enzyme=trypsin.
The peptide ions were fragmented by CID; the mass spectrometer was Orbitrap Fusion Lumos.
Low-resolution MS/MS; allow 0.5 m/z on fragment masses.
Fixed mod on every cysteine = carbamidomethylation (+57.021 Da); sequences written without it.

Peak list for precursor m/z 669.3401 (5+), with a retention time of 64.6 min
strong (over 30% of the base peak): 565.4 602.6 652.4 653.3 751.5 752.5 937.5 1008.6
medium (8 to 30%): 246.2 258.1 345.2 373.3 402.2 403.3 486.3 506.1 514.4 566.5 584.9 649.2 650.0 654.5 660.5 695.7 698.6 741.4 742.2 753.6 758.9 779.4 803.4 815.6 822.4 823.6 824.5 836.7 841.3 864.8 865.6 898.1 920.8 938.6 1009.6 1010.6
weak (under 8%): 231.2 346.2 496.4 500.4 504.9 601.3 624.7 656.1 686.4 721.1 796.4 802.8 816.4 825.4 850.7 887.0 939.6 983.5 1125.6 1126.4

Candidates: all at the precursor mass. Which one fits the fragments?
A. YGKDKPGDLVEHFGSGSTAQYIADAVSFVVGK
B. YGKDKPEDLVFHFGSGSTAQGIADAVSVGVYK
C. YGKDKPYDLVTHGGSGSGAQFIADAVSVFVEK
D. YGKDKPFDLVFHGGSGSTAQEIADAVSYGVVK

D.

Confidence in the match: 0.99
Peak identities: y2 = 246.2, y4 = 402.2, y5 = 565.4, y6 = 652.4, y7 = 751.5, y8 = 822.4, y9 = 937.5, y10 = 1008.6, y10++ = 504.9, y25+++ = 836.7, b19++ = 983.5, b20+++ = 698.6, b22+++ = 779.4, b24+++ = 841.3, b25+++ = 864.8, b26+++ = 898.1, y3 or b6++ = 345.2, y5 isotope = 566.5, y6 isotope = 653.3, y7 isotope = 752.5, y8 isotope = 823.6, y9 isotope = 938.6, y10 isotope = 1009.6